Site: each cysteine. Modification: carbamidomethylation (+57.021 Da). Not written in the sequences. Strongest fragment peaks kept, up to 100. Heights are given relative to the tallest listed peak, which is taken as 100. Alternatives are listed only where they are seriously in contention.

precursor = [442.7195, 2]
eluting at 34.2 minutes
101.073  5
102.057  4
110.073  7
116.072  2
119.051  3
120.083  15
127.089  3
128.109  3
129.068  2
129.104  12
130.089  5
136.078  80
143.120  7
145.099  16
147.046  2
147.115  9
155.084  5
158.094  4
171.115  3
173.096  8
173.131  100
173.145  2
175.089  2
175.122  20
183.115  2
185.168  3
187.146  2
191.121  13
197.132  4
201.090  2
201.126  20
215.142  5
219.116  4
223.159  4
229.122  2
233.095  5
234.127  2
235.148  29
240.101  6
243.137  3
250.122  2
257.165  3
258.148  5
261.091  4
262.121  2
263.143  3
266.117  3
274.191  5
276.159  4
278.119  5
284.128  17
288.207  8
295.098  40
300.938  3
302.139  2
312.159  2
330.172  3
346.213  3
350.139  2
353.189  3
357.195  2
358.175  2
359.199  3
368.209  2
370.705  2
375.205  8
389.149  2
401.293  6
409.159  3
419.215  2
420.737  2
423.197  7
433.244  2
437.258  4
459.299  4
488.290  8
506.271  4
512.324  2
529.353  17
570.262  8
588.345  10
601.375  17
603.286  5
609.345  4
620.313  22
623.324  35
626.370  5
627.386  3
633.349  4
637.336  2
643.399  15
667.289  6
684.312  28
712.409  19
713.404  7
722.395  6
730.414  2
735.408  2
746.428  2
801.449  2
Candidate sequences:
- SLNFM[+15.9949]EK, confident
Modifications: oxidation on M5; Formula: C38H61N9O13S; Bonds covered: 5 of 6; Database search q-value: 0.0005
Identified fragments: [(147.115, "y1"), (276.159, "y2"), (423.197, "y3"), (570.262, "y4"), (684.312, "y5"), (201.126, "b2"), (129.104, "y1-H2O"), (130.089, "y1-NH3"), (258.148, "y2-H2O"), (359.199, "y3-CH4SO"), (506.271, "y4-CH4SO"), (620.313, "y5-CH4SO"), (667.289, "y5-NH3"), (183.115, "b2-H2O"), (173.131, "a2"), (409.159, "int(NFM[+15.9949])"), (102.057, "E immonium"), (120.083, "F immonium")]

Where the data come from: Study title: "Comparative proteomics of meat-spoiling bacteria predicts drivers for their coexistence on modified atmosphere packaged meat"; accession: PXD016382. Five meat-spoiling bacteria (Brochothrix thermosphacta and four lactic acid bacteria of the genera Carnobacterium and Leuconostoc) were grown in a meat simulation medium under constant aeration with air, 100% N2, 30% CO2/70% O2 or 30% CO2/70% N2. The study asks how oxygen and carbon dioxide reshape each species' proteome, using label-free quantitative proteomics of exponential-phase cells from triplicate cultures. Conditions of this sample: material: bacterial cells; medium: meat simulation medium; time: exponential growth phase. Digestion was done with trypsin. MS2 spectra: HCD, acquired on Q Exactive HF-X.